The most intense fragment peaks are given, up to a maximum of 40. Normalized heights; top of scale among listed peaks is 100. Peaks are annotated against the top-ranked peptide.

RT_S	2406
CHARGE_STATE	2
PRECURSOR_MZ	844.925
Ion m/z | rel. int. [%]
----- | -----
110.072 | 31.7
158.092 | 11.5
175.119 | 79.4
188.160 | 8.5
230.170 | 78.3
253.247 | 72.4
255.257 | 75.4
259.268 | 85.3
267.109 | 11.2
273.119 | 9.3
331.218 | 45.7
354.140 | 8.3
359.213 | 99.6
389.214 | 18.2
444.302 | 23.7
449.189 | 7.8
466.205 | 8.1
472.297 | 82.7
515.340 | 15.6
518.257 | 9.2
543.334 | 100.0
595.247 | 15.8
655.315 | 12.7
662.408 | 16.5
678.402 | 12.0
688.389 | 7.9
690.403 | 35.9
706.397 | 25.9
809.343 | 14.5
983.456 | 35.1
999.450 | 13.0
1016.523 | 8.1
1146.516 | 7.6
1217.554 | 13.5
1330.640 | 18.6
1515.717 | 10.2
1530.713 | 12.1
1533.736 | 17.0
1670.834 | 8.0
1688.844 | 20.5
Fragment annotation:
- 175.119: y1 +R
- 389.214: y3 +VD
- 518.257: y4 +E
- 655.315: y5 +H
- 999.450: y9
- 1146.516: y10 +F
- 1217.554: y11 +A
- 1330.640: y12 +L
- 359.213: b1 +[TMT6plex]-E
- 472.297: b2 +L
- 543.334: b3 +A
- 690.403: b4 +F
- 158.092: y1-NH3
- 273.119: y2-NH3
- 1016.523: b8-H2O
- 331.218: a1
- 444.302: a2
- 515.340: a3
- 662.408: a4
- 1688.844: p
- 267.109: int. HE
- 354.140: int. SHE
- 110.072: immonium H
- 230.170: tag ion
ID: [TMT6plex]-ELAFP[Oxidation]GSSHEVDR
Match confidence: medium
Precursor neutral mass: 1687.835 Da

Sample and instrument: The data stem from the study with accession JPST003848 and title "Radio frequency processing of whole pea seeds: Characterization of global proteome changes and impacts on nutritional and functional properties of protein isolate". The analysed material came from Lathyrus oleraceus subsp. oleraceus. The sample: material: seed protein isolate. Digestion enzyme: trypsin. Mass spectrometer used: Q Exactive.